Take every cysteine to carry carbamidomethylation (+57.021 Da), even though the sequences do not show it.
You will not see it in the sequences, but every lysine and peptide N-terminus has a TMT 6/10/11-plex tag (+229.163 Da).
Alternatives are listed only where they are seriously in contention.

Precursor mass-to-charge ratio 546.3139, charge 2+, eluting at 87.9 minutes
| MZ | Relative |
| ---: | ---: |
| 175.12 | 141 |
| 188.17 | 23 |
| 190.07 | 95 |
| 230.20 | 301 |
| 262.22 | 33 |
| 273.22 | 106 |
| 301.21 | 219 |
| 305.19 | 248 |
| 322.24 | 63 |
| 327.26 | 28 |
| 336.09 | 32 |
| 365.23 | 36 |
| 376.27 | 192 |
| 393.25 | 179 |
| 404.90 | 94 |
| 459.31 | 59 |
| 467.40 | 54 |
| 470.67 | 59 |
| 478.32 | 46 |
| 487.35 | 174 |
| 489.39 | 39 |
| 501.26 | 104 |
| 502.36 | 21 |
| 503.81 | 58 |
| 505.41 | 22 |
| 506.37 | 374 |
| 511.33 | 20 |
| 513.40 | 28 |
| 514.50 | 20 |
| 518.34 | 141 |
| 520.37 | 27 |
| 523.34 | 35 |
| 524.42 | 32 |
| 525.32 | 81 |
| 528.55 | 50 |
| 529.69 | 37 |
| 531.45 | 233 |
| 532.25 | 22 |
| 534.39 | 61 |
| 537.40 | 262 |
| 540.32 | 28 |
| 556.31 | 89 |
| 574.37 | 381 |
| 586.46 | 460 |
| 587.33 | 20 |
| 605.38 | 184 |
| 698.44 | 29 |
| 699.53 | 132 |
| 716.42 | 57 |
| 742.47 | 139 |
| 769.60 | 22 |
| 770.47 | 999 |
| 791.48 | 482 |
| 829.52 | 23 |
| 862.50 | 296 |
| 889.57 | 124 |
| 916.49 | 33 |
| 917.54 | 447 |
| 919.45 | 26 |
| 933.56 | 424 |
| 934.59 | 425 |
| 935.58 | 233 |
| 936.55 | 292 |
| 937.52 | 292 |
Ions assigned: 175.12: y(1) +R, 322.24: y(2) +F, 518.34: y(4) +PV, 605.38: y(5) +S, 791.48: y(6) +W, 301.21: b(1) +A, 487.35: b(2) +W, 574.37: b(3) +S, 770.47: b(5) +PV, 917.54: b(6) +F, 305.19: y(2)-NH3, 501.26: y(4)-NH3, 556.31: b(3)-H2O, 273.22: a(1), 459.31: a(2), 742.47: a(5), 889.57: a(6), 537.40: parent-H2O++, 502.36: y(4)-NH3 iso1
Best candidate: AWSPVFR 0.98
Calculated monoisotopic mass: 1090.6127 Da; Intensity explained: 46%; Cleavages seen: 5 of 6; From protein: Translation initiation factor eIF2B subunit epsilon (EIF2B5, Q13144); Species: Homo sapiens; Residues the ladder does not order: P4-V5

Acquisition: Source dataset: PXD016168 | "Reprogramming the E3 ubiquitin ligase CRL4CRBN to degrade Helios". The material is from Homo sapiens. Proteins were digested with trypsin. Tandem mass spectra were obtained on Orbitrap Fusion Lumos by means of CID fragmentation. The fragment scans are low resolution (about ±0.5 m/z).